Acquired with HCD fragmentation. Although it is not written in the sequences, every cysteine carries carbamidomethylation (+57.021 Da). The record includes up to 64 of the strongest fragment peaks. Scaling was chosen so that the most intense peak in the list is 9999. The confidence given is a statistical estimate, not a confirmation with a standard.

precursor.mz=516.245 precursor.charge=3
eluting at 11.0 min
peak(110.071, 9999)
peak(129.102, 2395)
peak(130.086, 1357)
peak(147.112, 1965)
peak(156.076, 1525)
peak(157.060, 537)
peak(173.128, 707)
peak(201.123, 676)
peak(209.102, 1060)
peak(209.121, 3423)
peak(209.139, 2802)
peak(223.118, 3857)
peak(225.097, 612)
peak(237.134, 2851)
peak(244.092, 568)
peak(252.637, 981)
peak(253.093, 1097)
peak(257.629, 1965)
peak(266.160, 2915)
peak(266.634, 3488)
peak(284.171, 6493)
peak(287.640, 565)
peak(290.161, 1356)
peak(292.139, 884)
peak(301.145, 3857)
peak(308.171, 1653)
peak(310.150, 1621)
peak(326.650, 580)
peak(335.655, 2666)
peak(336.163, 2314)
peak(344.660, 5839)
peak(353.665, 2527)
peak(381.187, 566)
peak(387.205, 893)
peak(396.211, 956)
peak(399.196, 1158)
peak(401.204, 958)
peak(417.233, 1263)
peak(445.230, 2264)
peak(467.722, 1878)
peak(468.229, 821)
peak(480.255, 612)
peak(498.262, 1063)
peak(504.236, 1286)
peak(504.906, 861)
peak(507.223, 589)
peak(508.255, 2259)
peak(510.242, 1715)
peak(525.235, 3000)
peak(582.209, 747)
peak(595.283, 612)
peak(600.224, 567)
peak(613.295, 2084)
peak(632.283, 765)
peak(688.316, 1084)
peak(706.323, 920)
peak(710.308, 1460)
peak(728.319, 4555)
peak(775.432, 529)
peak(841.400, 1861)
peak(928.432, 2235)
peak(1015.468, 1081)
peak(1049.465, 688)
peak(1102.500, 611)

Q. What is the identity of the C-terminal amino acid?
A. K = lysine.

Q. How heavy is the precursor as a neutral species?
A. 1545.713 Da [(m/z − 1.00728) × 3].

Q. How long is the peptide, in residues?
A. Residue count: 14.

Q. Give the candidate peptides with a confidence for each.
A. HVAHSSSLDDVDHK (0.99)

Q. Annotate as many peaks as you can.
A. 110.071 = immonium H | 129.102 = y1-H2O | 130.086 = y1-NH3 | 147.112 = y1 | 173.128 = internal-SL-CO | 201.123 = internal-SL | 209.102 = internal-AH | 209.139 = a2 | 223.118 = b4(2+) | 225.097 = internal-HS | 237.134 = b2 | 253.093 = internal-DH | 257.629 = b5-H2O(2+) | 266.160 = y2-H2O | 266.634 = b5(2+) | 284.171 = y2 | 290.161 = b3-H2O | 301.145 = b6-H2O(2+) | 308.171 = b3 | 310.150 = b6(2+) | 344.660 = b7-H2O(2+) | 353.665 = b7(2+) | 381.187 = y3-H2O | 399.196 = y3 | 401.204 = b8-H2O(2+) | 417.233 = a4 | 445.230 = b4 | 467.722 = b9(2+) | 480.255 = y4-H2O | 498.262 = y4 | 510.242 = p-H2O(3+) | 525.235 = b10(2+) | 595.283 = y5-H2O | 613.295 = y5 | 632.283 = b12(2+) | 688.316 = b7-H2O | 706.323 = b7 | 710.308 = y6-H2O | 728.319 = y6 | 841.400 = y7 | 928.432 = y8 | 1015.468 = y9 | 1049.465 = b10 | 1102.500 = y10

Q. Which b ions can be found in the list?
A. b2, b3, b4, b5, b6, b7, b9, b10 and b12.